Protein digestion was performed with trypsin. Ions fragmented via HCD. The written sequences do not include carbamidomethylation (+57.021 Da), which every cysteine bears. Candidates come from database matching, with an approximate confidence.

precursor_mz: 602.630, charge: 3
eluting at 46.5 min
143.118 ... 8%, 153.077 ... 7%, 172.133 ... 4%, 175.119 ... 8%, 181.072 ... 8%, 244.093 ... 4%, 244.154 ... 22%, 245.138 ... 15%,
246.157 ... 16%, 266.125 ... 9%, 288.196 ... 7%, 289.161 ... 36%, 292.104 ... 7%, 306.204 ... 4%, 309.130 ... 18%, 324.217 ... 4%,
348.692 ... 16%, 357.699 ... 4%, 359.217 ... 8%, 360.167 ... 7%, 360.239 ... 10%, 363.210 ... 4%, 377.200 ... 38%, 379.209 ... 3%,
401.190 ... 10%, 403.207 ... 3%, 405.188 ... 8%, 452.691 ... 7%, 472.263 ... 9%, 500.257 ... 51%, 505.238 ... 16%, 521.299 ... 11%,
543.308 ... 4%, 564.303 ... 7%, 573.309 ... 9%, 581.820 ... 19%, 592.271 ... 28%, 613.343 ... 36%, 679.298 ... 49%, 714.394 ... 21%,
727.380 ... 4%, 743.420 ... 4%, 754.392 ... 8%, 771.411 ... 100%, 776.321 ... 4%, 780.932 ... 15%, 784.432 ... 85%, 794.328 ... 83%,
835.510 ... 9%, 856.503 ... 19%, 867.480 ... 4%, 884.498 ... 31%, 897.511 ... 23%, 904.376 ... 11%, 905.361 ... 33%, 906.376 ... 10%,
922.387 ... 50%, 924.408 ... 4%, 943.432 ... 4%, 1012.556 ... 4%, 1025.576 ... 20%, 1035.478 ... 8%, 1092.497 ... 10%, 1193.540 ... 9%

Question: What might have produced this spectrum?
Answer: [+43.0058]-RSNVLTGLQDSSTDNR
Certainty: 99%
Competing matches: none found

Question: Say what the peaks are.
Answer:
| m/z | ion |
|---|---|
| 175.12 | y1 |
| 244.09 | internal QD |
| 289.16 | y2 |
| 348.69 | b6-H2O²⁺ |
| 357.70 | b6²⁺ |
| 377.20 | b7-H2O²⁺ |
| 401.19 | b3 |
| 452.69 | y8-H2O²⁺ |
| 472.26 | a4 |
| 500.26 | b4 |
| 505.24 | y4 |
| 564.30 | b10²⁺ |
| 592.27 | y5 |
| 613.34 | b5 |
| 679.30 | y6 |
| 714.39 | b6 |
| 743.42 | a7 |
| 754.39 | b7-NH3 |
| 771.41 | b7 |
| 776.32 | y7-H2O |
| 794.33 | y7 |
| 856.50 | a8 |
| 867.48 | b8-NH3 |
| 884.50 | b8 |
| 904.38 | y8-H2O |
| 905.36 | y8-NH3 |
| 922.39 | y8 |
| 1012.56 | b9 |
| 1035.48 | y9 |
| 1092.50 | y10 |
| 1193.54 | y11 |

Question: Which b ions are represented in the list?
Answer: b3, b4, b5, b6, b7, b8, b9 and b10.

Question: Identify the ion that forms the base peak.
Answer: m/z 771.411 = b7; the first 7 residues (RSNVLTG), charge 1+.

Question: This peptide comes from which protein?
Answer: E3 SUMO-protein ligase CBX4 (CBX4, O00257), residues 89 to 104.